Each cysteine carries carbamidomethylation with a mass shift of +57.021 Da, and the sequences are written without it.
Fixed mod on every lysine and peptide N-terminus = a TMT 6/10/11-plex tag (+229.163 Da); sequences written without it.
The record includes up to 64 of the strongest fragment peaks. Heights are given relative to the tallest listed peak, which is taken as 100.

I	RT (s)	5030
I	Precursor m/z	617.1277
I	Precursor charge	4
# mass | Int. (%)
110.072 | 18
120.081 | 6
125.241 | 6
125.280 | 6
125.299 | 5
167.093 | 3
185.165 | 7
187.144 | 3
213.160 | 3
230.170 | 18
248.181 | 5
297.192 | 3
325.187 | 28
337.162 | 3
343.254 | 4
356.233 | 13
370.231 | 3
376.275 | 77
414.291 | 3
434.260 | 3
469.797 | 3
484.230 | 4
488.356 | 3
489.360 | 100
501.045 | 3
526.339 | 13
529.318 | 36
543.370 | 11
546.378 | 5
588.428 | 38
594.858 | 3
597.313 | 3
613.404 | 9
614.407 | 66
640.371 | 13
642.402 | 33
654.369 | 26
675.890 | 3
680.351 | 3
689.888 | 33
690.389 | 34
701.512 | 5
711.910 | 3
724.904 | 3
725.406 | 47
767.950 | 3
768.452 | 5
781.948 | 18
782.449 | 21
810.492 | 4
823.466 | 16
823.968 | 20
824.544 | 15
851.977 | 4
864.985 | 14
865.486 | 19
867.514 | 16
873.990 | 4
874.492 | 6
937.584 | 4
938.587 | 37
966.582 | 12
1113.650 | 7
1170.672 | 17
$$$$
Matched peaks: 110.072 -> imm H | 120.081 -> imm F | 185.165 -> int(LV-28) | 213.160 -> int(LV) | 230.170 -> whole tag | 325.187 -> int(PAGV) | 337.162 -> int(GHAA) | 343.254 -> b1 | 376.275 -> y1 | 414.291 -> b2 | 489.360 -> y2 | 529.318 -> b3 | 588.428 -> y3 | 614.407 -> a4 | 642.402 -> b4 | 654.369 -> b11(2+) | 689.888 -> b12(2+) | 690.389 -> b12(2+) isotope | 701.512 -> y4 | 725.406 -> b13(2+) | 781.948 -> b14(2+) | 782.449 -> b14(2+) isotope | 810.492 -> b6 | 823.466 -> b15-18(2+) | 823.968 -> b15-18(2+) isotope | 867.514 -> b7 | 873.990 -> b16-18(2+) | 874.492 -> b16-18(2+) isotope | 938.587 -> a8 | 966.582 -> b8 | 1113.650 -> b9 | 1170.672 -> b10
Match: LADLPAGVFGHAALTTLVLK
Confidence: very high, 99%
Molecular formula: C110[13C]8H195N25[15N]2O29 | Calculated mass: 2464.4823 Da | Share of listed intensity explained: 80% | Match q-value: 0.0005 | Taxon: Gadus morhua | Neutral mass: 2464.482 Da

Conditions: Sampled organism(s): Gadus morhua. The sample: material: liver. The proteins had been digested by trypsin. Spectra were recorded on Q Exactive using HCD fragmentation.